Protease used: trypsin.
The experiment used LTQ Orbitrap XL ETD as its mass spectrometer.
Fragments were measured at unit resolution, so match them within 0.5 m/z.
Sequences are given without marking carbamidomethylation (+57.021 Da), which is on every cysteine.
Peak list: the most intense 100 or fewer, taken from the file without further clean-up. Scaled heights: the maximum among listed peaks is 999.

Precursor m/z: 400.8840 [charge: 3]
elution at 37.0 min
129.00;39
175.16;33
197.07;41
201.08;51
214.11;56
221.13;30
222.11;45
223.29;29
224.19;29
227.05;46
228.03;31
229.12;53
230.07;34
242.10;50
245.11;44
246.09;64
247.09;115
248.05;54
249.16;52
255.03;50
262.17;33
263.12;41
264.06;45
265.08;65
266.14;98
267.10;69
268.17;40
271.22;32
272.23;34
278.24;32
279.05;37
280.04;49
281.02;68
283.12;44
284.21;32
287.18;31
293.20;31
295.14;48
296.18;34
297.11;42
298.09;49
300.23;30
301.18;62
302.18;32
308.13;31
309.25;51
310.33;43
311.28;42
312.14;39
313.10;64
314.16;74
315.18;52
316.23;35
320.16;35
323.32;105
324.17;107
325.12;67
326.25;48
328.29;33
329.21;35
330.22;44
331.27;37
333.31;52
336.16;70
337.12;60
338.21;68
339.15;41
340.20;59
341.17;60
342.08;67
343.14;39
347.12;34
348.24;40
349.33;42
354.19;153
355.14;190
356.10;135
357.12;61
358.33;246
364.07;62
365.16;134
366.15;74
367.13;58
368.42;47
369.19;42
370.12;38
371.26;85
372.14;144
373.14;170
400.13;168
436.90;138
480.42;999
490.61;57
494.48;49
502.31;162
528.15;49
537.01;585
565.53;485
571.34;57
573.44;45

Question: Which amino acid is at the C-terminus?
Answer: Lysine, written K.

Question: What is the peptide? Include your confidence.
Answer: AGISLNDHFVK
ID confidence: 99%
Runners-up: none close

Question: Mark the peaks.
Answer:
323.32 → y_5++
436.90 → y_7++
480.42 → y_8++
537.01 → y_9++
358.33 → y_9+++
565.53 → y_10++
242.10 → b_3
329.21 → b_4
371.26 → y_6-H2O++ or y_10-H2O+++

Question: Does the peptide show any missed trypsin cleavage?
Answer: None were missed.